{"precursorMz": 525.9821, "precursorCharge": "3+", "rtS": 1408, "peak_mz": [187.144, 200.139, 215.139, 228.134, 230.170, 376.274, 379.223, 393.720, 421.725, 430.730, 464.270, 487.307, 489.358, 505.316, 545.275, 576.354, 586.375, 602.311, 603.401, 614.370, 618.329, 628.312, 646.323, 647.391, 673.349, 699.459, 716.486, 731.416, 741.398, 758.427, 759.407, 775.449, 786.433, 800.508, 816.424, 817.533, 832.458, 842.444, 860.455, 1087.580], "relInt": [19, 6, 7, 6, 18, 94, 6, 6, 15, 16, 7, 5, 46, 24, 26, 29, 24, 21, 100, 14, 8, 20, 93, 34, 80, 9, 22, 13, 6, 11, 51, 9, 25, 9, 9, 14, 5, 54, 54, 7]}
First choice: (+229.16)-EGETITINLK(+229.16)
Estimated confidence: secure, 99%
Calculated monoisotopic mass: 1574.9285 Da
Taxon: Chaetomium thermophilum
Neutral mass: 1574.924 Da
Annotated peaks:
m/z 187.144: int. TI-28
m/z 200.139: int. IN-28
m/z 215.139: int. TI
m/z 228.134: int. IN
m/z 230.170: tag ion
m/z 376.274: y(1)
m/z 489.358: y(2)
m/z 545.275: b(3)
m/z 586.375: y(3)-17
m/z 603.401: y(3)
m/z 618.329: a(4)
m/z 628.312: b(4)-18
m/z 646.323: b(4)
m/z 699.459: y(4)-17
m/z 716.486: y(4)
m/z 731.416: a(5)
m/z 741.398: b(5)-18
m/z 759.407: b(5)
m/z 800.508: y(5)-17
m/z 817.533: y(5)
m/z 832.458: a(6)
m/z 842.444: b(6)-18
m/z 860.455: b(6)
m/z 1087.580: b(8)

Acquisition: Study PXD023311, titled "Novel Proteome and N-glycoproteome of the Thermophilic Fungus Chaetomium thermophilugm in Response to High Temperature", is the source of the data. Species: Thermochaetoides thermophila. Sample details: strain: CGMCC 3.17990; material: mycelium; medium: CCM medium; time: 3 days growth; temperature: 30, 50 and 55 °C mixed in one TMT set; fraction: 17. Proteolysis: trypsin. The instrument in this experiment was Q Exactive Plus; ions were fragmented by HCD.